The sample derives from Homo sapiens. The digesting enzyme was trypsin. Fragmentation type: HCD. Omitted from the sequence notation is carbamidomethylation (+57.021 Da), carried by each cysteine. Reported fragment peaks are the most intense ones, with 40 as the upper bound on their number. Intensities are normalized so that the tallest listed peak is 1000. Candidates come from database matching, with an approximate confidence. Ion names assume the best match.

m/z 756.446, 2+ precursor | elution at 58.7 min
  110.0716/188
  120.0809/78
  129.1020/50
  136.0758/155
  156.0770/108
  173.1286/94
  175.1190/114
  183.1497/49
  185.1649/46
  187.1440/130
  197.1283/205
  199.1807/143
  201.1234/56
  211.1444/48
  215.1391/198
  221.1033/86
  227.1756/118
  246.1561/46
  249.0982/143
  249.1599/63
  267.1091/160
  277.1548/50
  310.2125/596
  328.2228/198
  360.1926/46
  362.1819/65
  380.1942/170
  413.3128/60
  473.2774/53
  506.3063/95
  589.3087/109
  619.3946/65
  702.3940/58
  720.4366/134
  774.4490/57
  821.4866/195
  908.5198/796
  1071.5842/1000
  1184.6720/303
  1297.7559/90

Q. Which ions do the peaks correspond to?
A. y1 at 175.1190; y2 at 246.1561; y4 at 506.3063; y5 at 619.3946; y6 at 720.4366; y7 at 821.4866; y8 at 908.5198; y9 at 1071.5842; y10 at 1184.6720; y11 at 1297.7559; b2 at 215.1391; b3 at 328.2228; b2-H2O at 197.1283; b3-H2O at 310.2125; a2 at 187.1440; int LL-CO at 199.1807; int LL at 227.1756; int LY-CO at 249.1599; int LY at 277.1548; imm(F) at 120.0809; imm(Y) at 136.0758

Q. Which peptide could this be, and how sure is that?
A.
1. LTLLYSTTLFLAR, firm